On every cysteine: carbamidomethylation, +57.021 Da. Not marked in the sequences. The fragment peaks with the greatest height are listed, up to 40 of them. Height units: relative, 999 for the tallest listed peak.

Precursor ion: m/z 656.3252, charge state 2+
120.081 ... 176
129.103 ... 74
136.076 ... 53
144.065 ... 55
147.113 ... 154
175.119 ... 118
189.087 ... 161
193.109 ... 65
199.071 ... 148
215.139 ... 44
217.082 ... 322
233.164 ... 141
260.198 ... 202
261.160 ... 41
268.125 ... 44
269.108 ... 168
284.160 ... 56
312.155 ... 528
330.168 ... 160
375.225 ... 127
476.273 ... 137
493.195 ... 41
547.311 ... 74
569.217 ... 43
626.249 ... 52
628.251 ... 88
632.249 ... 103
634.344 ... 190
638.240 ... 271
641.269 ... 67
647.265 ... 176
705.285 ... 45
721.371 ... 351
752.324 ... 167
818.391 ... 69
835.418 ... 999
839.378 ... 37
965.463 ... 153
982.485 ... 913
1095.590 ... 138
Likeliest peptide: DTLFNSSATDLK
Confidence: 99%
Theoretical neutral mass: 1310.6354 Da
Precursor mass error: +0.3 ppm
Share of listed intensity explained: 74%
Cleavages seen: 10 of 11
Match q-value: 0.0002
Order not fixed by the main ion series: D1-T2
Fragment annotation: y1 +K 147.11 | y2 +L 260.20 | y3 +D 375.23 | y4 +T 476.27 | y5 +A 547.31 | y6 +S 634.34 | y7 +S 721.37 | y8 +N 835.42 | y9 +F 982.49 | b2 +DT 217.08 | b3 +L 330.17 | y1-H2O 129.10 | y8-NH3 818.39 | y9-NH3 965.46 | b2-H2O 199.07 | b3-H2O 312.16 | a2 189.09 | int(TL) 215.14 | int(LF-CO) 233.16 | int(LF) 261.16 | imm. F 120.08

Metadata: Species in the dataset: Spodoptera frugiperda and Trichoplusia ni. Sample details: strain: High Five; material: cells; extract: tryptic peptides, high pH reversed-phase prefractionated; method: MaxQuant Andromeda peak list, HCD FTMS. Digested with trypsin. Charge deconvolution was applied to those fragments whose charge was readable.